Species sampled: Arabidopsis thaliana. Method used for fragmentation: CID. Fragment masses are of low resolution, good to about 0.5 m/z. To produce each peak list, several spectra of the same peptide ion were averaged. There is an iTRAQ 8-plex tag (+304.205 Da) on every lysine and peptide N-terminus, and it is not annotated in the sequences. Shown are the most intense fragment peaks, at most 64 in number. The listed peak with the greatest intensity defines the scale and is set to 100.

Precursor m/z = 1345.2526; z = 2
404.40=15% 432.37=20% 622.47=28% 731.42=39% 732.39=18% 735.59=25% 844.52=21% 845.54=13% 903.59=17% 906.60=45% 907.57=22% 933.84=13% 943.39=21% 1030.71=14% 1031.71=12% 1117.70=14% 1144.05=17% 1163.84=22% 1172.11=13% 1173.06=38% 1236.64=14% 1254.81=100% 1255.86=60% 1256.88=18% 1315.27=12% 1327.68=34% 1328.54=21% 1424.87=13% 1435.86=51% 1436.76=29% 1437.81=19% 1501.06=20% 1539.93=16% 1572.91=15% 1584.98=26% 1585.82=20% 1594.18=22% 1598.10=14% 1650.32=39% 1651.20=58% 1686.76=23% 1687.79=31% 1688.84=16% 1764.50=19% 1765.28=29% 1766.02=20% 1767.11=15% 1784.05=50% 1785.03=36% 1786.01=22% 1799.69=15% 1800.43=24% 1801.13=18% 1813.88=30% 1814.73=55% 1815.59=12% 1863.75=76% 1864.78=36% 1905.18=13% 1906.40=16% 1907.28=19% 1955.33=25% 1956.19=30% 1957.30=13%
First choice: VFAIGNPFGLDHTLTTGVISGLR (high, 99%)
Formula: C116[13C]7H197N32[15N]O34; Monoisotopic mass: 2688.4906 Da; Intensity explained: 35%; From protein: Protease Do-like 1, chloroplastic (DEGP1, O22609); Taxon: Arabidopsis thaliana; Residues whose order the peaks leave open: F2-A3, G5-N6, P7-F8, G9-D11, T13-L14, T15-I19, S20-R23
Labelled peaks: 404.40 (b1), 432.37 (y4), 622.47 (b3), 735.59 (b4), 903.59 (y9), 906.60 (b6), 907.57 (b6 M+1), 1117.70 (y11), 1254.81 (y12), 1255.86 (y12 M+1), 1435.86 (b11), 1436.76 (b11 M+1), 1539.93 (y15), 1572.91 (b12), 1766.02 (y17-18), 1767.11 (y17-18 M+1), 1784.05 (y17), 1785.03 (y17 M+1)